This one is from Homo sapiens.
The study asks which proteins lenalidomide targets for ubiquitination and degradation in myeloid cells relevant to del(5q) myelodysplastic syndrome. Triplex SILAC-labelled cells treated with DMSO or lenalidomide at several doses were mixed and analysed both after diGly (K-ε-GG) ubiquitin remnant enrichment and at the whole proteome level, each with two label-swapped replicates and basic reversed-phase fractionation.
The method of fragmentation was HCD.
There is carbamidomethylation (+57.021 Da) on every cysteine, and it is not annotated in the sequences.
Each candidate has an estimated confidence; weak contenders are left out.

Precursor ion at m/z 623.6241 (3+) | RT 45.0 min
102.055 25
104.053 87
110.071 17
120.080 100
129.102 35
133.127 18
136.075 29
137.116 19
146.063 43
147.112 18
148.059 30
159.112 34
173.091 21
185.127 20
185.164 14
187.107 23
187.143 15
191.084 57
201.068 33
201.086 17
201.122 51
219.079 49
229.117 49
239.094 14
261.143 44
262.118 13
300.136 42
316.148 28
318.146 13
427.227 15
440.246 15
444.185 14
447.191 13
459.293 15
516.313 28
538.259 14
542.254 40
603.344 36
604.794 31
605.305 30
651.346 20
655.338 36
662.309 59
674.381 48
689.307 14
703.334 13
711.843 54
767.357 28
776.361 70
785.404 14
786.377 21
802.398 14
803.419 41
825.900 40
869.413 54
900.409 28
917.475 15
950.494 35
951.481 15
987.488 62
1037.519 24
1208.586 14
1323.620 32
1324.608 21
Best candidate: MSVEVDGNSFEASGPSKK (prob. 99%)
Modified residues: none; Calculated mass: 1867.8622 Da; Precursor error: -6.3 ppm; Explained intensity: 67%; Protein: Interleukin enhancer-binding factor 3 (ILF3, Q12906); Species: Homo sapiens; Observed mass: 1867.850 Da; Order not shown by the fragments: G7-N8, P15-K17
Interpreted peaks: 102.055 is E immonium, 104.053 is M immonium, 120.080 is F immonium, 129.102 is y(1)-H2O, 147.112 is y(1), 159.112 is internal SV-CO, 173.091 is internal EA-CO, 187.107 is internal SV, 191.084 is a(2), 201.068 is b(2)-H2O, 201.086 is internal EA, 201.122 is internal VE-CO, 219.079 is b(2), 229.117 is internal VE, 300.136 is b(3)-H2O, 316.148 is internal SVE, 318.146 is b(3), 447.191 is b(4), 459.293 is y(4), 516.313 is y(5), 603.344 is y(6), 604.794 is y(12) 2+, 662.309 is y(13) 2+, 674.381 is y(7), 703.334 is y(14)-NH3 2+, 711.843 is y(14) 2+, 767.357 is y(15)-H2O 2+, 776.361 is y(15) 2+, 785.404 is y(8)-H2O, 803.419 is y(8), 825.900 is y(16) 2+, 869.413 is y(17) 2+, 950.494 is y(9), 1037.519 is y(10), 1208.586 is y(12), 1323.620 is y(13)